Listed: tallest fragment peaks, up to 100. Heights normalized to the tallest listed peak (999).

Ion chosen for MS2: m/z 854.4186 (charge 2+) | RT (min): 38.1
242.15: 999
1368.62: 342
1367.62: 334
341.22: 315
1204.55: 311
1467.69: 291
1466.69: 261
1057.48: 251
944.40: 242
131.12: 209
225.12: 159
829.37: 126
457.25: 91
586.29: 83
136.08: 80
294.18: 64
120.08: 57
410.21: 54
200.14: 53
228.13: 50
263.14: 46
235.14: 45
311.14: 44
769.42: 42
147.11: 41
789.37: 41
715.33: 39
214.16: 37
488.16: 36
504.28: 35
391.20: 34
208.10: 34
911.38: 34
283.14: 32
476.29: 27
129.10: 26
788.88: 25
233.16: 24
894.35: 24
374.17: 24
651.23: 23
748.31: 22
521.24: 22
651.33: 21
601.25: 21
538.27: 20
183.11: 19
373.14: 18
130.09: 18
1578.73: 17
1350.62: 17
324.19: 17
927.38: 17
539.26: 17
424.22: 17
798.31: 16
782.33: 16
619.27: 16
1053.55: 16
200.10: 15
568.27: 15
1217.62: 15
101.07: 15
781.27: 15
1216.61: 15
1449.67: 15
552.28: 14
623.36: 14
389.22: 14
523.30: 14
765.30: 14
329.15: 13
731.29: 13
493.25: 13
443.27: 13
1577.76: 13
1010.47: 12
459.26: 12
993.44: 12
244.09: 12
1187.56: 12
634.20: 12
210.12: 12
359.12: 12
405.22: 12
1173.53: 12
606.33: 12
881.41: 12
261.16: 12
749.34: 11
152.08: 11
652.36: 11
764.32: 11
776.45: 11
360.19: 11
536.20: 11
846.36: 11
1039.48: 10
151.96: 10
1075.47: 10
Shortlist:
#1 IQVYFIDNEEYFK (very high, 99%)
Mods: none; Theoretical neutral mass: 1706.8192 Da; Precursor mass error: +2.0 ppm; Bond coverage: 11 of 12; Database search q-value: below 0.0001; Species: Cellulophaga lytica
Fragment matches:
- 242.15: b2
- 1368.62: y10 iso1
- 1367.62: y10
- 341.22: b3
- 1204.55: y9
- 1467.69: y11 iso1
- 1466.69: y11
- 1057.48: y8
- 944.40: y7
- 225.12: b2-17
- 829.37: y6
- 457.25: y3
- 586.29: y4
- 136.08: immonium Y
- 294.18: y2
- 120.08: immonium F
- 410.21: VYF internal
- 200.14: QV-28 internal
- 228.13: QV internal
- 263.14: VY internal
- 235.14: VY-28 internal
- 311.14: YF internal
- 147.11: y1
- 789.37: y12-18^2+ iso1
- 715.33: y5
- 214.16: a2
- 488.16: DNEE internal
- 504.28: b4
- 391.20: QVY internal
- 283.14: YF-28 internal
- 476.29: a4
- 129.10: y1-18
- 788.88: y12-18^2+
- 233.16: FI-28 internal
- 538.27: QVYF internal
- 373.14: NEE internal
- 130.09: y1-17
- 324.19: b3-17
- 927.38: y7-17
- 424.22: YFI internal
- 568.27: y4-18
- 101.07: immonium Q
- 1449.67: y11-17
- 244.09: NE internal
- 359.12: DNE internal
- 261.16: FI internal
- 536.20: NEEY internal
- 1039.48: y8-18

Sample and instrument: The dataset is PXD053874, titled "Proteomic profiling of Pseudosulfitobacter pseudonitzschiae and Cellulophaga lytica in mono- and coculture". The study's record names Cellulophaga lytica and Pseudosulfitobacter pseudonitzschiae. Conditions of this sample: material: cells from agar colonies; medium: RMAR agar (1.2% agar). Protease for the digest: trypsin. Tandem mass spectra were obtained on Orbitrap Exploris 480 by means of HCD fragmentation.